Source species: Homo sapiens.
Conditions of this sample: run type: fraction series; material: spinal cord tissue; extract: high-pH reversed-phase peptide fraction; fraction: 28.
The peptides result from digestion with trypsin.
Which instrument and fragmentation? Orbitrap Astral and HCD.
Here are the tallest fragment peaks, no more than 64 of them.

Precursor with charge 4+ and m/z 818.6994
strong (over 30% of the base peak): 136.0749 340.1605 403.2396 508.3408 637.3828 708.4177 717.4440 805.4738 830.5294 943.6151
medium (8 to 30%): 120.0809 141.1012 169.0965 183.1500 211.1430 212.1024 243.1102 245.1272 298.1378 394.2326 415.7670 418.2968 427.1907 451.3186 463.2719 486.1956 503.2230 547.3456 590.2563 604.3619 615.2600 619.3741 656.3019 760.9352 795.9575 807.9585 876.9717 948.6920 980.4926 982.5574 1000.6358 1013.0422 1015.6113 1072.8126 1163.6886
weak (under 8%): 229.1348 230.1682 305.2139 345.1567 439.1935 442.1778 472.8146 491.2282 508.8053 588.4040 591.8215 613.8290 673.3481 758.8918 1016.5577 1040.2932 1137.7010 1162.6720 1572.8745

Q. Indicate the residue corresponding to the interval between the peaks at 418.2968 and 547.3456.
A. The peaks are 129.0488 apart, matching glutamate (E) with residue mass 129.0426.

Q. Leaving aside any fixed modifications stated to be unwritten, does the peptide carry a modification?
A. Yes. To report: a TMTpro tag on the N-terminus and a TMTpro tag on K25.

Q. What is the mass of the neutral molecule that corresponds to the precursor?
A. 3270.768 Da, i.e. (m/z − 1.00728) × 4.

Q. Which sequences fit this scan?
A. (tmtpro)-LEGLLLGYGSNVSPNQYFPLPAEGK(tmtpro), 99%

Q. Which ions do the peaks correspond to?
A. y1 at 451.3186, y2 at 508.3408, y3 at 637.3828, y4 at 708.4177, y5 at 805.4738, y5++ at 403.2396, y7 at 1015.6113, y8 at 1162.6720, b1 at 418.2968, b2 at 547.3456, b3 at 604.3619, b4 at 717.4440, b5 at 830.5294, b6 at 943.6151, b7 at 1000.6358, b8 at 1163.6886, y3-H2O at 619.3741, y5-H2O++ at 394.2326, int PA-CO at 141.1012, int PA at 169.0965, int PL-CO at 183.1500, int PL at 211.1430, int PN at 212.1024, int NQ at 243.1102, int FP at 245.1272, int PAE at 298.1378, int PNQ at 340.1605, int SPNQ at 427.1907, int QYF at 439.1935, int PNQY at 503.2230, imm F at 120.0809, imm Y at 136.0749, intact tag at 305.2139

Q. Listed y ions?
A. y1, y2, y3, y4, y5, y7 and y8.

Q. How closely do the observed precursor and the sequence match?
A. With a calculated m/z of 818.7019, the error comes to -3.1 ppm.

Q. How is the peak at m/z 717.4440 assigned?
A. m/z: 717.4440 | Ion: b4 | Description: the first 4 residues (LEGL), charge 1+

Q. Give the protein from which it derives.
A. Target of Nesh-SH3 (ABI3BP, Q7Z7G0), residues 56 to 80.